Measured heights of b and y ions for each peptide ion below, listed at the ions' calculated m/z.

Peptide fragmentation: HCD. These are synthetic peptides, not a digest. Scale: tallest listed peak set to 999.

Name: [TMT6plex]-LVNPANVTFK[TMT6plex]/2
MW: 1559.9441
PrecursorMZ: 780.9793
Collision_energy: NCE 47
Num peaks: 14
343.254 999 b1
376.276 280 y1
442.323 400 b2
523.344 170 y2
556.366 380 b3
624.392 170 y3
653.418 40 b4
723.460 50 y4
724.456 60 b5
837.503 40 y5
838.498 70 b6
908.540 20 y6
937.567 10 b7
1005.593 40 y7

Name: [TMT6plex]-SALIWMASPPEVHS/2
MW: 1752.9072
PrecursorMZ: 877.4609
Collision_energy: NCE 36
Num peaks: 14
243.109 659 y2
317.202 110 b1
342.177 140 y3
388.239 320 b2
501.323 679 b3
568.273 110 y5
614.407 999 b4
665.325 529 y6
752.357 80 y7
800.487 609 b5
824.940 50 b13 2+
931.527 370 b6
1002.564 370 b7
1089.596 390 b8

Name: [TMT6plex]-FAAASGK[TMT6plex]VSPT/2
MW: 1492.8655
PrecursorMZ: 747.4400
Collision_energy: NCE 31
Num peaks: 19
217.118 70 y2
304.150 30 y3
377.239 200 b1
448.276 200 b2
519.313 160 b3
546.334 260 b7 2+
590.350 150 b4
595.869 619 b8 2+
639.385 999 b9 2+
677.382 70 b5
687.911 60 b10 2+
817.498 100 y6
904.530 180 y7
975.567 180 y8
1046.604 240 y9
1091.661 40 b7
1117.641 280 y10
1190.730 70 b8
1277.762 70 b9

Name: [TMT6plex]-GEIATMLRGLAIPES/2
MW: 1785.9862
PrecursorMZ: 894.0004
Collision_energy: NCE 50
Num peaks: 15
106.050 50 y1
235.092 40 y2
287.192 380 b1
332.145 190 y3
416.234 999 b2
529.318 450 b3
551.318 20 b8 2+
594.326 20 y11 2+
600.355 509 b4
636.371 30 b10 2+
701.403 519 b5
832.444 190 b6
945.528 60 b7
1086.598 40 y10
1158.650 30 b9

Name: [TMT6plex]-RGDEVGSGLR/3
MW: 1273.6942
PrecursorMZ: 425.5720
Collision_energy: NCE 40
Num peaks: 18
175.119 999 y1
193.639 60 b1 2+
279.664 899 b3 2+
288.203 60 y2
344.185 280 b4 2+
345.224 110 y3
386.271 50 b1
422.230 220 b6 2+
432.257 150 y4
465.746 130 b7 2+
489.278 549 y5
494.256 130 b8 2+
558.320 110 b3
588.346 150 y6
717.389 80 y7
843.452 40 b6
889.437 70 y9
987.506 50 b8

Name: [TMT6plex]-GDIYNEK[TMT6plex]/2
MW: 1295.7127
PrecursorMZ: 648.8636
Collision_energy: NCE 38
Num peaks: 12
287.192 70 b1
376.276 519 y1
402.219 999 b2
505.318 170 y2
515.303 310 b3
619.361 280 y3
678.366 280 b4
782.425 300 y4
792.409 150 b5
895.509 260 y5
921.452 130 b6
1010.536 70 y6